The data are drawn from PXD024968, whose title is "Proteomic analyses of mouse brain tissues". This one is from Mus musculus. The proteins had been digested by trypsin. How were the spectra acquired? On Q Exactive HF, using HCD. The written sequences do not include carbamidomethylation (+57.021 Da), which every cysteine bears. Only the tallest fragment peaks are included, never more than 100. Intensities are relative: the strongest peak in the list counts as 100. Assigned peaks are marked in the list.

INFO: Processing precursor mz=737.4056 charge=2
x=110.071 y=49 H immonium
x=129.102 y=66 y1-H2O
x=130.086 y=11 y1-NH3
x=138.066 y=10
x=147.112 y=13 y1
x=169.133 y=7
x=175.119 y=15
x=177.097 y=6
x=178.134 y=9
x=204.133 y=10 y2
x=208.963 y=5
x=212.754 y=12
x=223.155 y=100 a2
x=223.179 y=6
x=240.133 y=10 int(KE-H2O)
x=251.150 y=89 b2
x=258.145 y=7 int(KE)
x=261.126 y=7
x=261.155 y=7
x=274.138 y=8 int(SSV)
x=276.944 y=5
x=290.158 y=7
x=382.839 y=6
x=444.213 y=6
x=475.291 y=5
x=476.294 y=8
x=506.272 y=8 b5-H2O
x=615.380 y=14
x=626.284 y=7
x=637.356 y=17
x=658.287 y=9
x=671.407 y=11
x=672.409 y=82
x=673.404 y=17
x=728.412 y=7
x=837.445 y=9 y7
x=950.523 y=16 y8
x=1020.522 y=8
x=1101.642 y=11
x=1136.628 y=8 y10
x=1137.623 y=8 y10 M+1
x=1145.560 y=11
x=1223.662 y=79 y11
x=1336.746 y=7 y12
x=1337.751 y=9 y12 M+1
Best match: HISSVLYKENVGK
Confidence in the match: 0.99
Theoretical neutral mass: 1472.7987 Da
Precursor error: -1.4 ppm
Share of listed intensity explained: 62%
Backbone bonds with an ion: 7 of 12
Organism: Mus musculus
Precursor neutral mass: 1472.797 Da
Order taken from the database: S4-V5, Y7-V11